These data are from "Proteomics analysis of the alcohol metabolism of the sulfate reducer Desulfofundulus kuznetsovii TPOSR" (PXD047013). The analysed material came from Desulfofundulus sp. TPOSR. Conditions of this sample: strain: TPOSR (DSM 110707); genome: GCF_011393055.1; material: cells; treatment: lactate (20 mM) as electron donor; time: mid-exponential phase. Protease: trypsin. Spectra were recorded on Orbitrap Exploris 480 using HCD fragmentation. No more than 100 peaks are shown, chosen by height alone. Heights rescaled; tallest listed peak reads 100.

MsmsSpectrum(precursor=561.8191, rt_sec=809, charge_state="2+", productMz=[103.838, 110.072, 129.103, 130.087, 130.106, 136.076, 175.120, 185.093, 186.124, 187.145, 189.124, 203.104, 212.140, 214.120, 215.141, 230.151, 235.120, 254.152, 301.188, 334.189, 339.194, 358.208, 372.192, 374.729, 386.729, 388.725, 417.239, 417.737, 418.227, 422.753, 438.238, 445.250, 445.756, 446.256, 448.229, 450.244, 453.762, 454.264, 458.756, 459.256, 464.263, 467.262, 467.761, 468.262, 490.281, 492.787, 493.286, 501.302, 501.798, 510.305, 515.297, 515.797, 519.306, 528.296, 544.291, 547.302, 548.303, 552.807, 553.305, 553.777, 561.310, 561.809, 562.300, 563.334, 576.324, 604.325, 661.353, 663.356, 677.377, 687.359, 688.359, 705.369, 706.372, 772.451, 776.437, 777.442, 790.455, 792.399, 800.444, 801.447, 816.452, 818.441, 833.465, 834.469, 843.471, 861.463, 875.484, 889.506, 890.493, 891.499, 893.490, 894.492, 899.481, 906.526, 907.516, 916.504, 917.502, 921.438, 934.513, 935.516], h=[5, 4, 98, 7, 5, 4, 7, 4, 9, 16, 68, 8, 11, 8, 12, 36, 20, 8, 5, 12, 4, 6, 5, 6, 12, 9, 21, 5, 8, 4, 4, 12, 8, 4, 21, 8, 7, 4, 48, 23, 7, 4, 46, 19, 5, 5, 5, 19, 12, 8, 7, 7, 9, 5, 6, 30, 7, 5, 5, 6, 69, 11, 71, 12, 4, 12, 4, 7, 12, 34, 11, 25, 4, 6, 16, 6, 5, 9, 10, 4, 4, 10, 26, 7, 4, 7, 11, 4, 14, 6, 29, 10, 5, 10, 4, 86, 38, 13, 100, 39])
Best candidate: TKPHVNVGTIG
ID confidence: 0.99
Next best: -
PTMs: none
Molecular formula: C49H83N15O15
Calculated mass: 1121.6193 Da
Share of listed intensity explained: 56%
Bonds covered: 6 of 10
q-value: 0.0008
Protein: Elongation factor Tu (tuf, A0A1M6M036)
Protein positions: 9-19
Peptide ends: one end was not made by the enzyme
Stretches of unproven order: T1-K2, P3-H4, V5-N6, I10-G11
Labelled peaks:
y2	189.124
y9	893.490
b2	230.151
b4	464.263
b6	677.377
b6 2+	339.194
b7	776.437
b7 2+	388.725
b8	833.465
b8 2+	417.239
b9	934.513
b9 2+	467.761
y9-H2O	875.484
y9-H2O 2+	438.238
b2-H2O	212.140
b9-H2O	916.504
b9-H2O 2+	458.756
b10-H2O 2+	515.297
precursor-H2O 2+	552.807
VN-CO internal	186.124
TI-CO internal	187.145
VN internal	214.120
TI internal	215.141
PH internal	235.120
PHV internal	334.189
NVGT internal	372.192
PHVN internal	448.229
HVNV internal	450.244
PHVNV internal	547.302
PHVNVG internal	604.325
imm. H	110.072
b8 2+ isotope	417.737
b9-H2O 2+ isotope	459.256
b9 2+ isotope	468.262
b10-H2O 2+ isotope	515.797
PHVNV internal isotope	548.303
precursor-H2O 2+ isotope	553.305
b7 isotope	777.442
b8 isotope	834.469
y9 isotope	894.492
b9-H2O isotope	917.502
b9 isotope	935.516